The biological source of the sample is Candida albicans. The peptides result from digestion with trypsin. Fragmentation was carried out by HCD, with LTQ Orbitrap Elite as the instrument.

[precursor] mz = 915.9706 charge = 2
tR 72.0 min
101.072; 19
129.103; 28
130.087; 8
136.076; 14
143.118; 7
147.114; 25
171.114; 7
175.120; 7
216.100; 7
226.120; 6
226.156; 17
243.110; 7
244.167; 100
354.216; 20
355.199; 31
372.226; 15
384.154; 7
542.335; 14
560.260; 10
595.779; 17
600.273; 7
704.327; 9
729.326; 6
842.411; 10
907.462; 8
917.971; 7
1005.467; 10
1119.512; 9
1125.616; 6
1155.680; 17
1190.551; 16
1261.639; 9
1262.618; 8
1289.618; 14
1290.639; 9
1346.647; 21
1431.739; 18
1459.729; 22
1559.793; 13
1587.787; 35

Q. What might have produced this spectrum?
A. VNDRDELYNAVGIQPK
Confidence in the match: very likely, 90%

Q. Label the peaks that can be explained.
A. 147.114 = y1 | 244.167 = y2 | 372.226 = y3 | 542.335 = y5 | 600.273 = b5 | 729.326 = b6 | 842.411 = b7 | 1005.467 = b8 | 1119.512 = b9 | 560.260 = b9^2 | 1190.551 = b10 | 595.779 = b10^2 | 1289.618 = b11 | 1346.647 = b12 | 1459.729 = b13 | 1587.787 = b14 | 129.103 = y1-H2O | 130.087 = y1-NH3 | 226.156 = y2-H2O | 354.216 = y3-H2O | 355.199 = y3-NH3 | 1431.739 = a13 | 1559.793 = a14 | 907.462 = precursor-NH3^2 | 143.118 = int(AV-CO) | 171.114 = int(AV) | 226.120 = int(QP) | 101.072 = immonium Q | 136.076 = immonium Y

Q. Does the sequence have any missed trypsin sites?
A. Yes; the enzyme missed 1, after R4.

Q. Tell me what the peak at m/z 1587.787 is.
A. Identity of m/z 1587.787: b14 - the first 14 residues (VNDRDELYNAVGIQ), charge 1+.